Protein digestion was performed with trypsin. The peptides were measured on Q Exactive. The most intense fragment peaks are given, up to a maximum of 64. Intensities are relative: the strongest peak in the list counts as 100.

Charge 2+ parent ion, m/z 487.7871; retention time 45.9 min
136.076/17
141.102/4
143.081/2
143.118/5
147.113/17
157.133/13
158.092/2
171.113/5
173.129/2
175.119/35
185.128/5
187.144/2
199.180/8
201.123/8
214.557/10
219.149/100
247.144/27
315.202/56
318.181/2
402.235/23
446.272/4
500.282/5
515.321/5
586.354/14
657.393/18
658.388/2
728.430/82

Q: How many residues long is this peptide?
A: 10 residues.

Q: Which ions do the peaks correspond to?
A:
- y1 +K, 147.11
- y3 +PA, 315.20
- y4 +S, 402.24
- y5 +L, 515.32
- y6 +A, 586.35
- y7 +A, 657.39
- y8 +A, 728.43
- b2 +FV, 247.14
- b3 +A, 318.18
- y2-NH3, 201.12
- a2, 219.15
- int(AA), 143.08
- int(VA-CO), 143.12
- int(AL-CO), 157.13
- int(VA), 171.11
- int(AL), 185.13

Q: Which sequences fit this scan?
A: FVAAALSPAK (confidence 99%)

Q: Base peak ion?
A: What appears at m/z 219.149 is a2, namely the first 2 residues (FV), charge 1+, minus CO.

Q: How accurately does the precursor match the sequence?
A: Theoretical m/z 487.7871; mass error 0.0 ppm.

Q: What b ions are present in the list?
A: b2 and b3.